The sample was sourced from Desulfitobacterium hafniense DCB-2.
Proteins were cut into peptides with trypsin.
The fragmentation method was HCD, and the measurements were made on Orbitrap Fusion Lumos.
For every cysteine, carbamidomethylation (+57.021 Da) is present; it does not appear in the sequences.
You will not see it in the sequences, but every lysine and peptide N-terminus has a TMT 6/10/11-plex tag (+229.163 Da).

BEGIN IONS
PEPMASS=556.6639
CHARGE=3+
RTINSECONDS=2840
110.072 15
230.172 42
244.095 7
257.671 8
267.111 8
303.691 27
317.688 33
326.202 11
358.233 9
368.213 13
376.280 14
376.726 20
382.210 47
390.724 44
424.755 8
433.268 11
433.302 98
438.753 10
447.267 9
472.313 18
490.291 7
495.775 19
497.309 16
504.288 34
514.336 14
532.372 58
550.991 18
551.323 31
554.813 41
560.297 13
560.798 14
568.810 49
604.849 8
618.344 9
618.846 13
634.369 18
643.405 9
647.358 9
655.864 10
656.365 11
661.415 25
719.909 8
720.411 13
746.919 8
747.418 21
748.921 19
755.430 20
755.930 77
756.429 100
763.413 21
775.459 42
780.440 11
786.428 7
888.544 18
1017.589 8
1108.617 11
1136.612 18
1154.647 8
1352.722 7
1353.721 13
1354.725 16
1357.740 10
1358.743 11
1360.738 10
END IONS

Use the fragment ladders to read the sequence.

Since the precursor at m/z 556.6639 has charge 3+, its neutral mass is 1666.970 Da.

y ladder, starting at 19.018 for water plus a proton, read from the C-terminus:
y1 376.280: +357.262 = K(+229.16)
y2 433.302: +57.022 = G
y3 532.372: +99.070 = V
y4 661.415: +129.043 = E
y5 775.459: +114.044 = N
y6 888.544: +113.085 = L/I
y7 1017.589: +129.045 = E
y8 1154.647: +137.058 = H
Delta (MH+ - last y): 513.33 = perhaps Q + R, after taking off the terminal +229.16 (order unknown)

b-ion series, N-terminus onward, starting at 1.007 (a proton):
b1 358.233: +357.226 = Q with the terminal +229.16
b2 514.336: +156.103 = R
b4 780.440: +266.104 = perhaps E + H (order unknown)
b ion 1136.612: +356.172 = a gap that this step does not resolve
Step from the last b ion to MH+ less water: 513.35 = perhaps K(+229.16) + R (order unknown)

Peptide match QRHEINEVGK; calc. mass 1666.952 Da. Telling L from I takes more than these masses.

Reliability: 99%
Labelled peaks: immonium H = 110.072; tag ion = 230.172; int NE = 244.095; b2++ = 257.671; int HE = 267.111; b3-NH3++ = 317.688; b3++ = 326.202; b1 = 358.233; y1 = 376.280; b4-NH3++ = 382.210; b4++ = 390.724; y2 = 433.302; b5-NH3++ = 438.753; b5++ = 447.267; b6-NH3++ = 495.775; b2-NH3 = 497.309; b6++ = 504.288; b2 = 514.336; y3 = 532.372; p-NH3+++ = 550.991; p-NH3+++ isotope = 551.323; b7-NH3++ = 560.297; b7-NH3++ isotope = 560.798; b7++ = 568.810; b8++ = 618.344; b8++ isotope = 618.846; b3-NH3 = 634.369; y4-H2O = 643.405; y4 = 661.415; b4-NH3 = 763.413; y5 = 775.459; b4 = 780.440; y6 = 888.544; y7 = 1017.589; a7 = 1108.617; b7 = 1136.612; y8 = 1154.647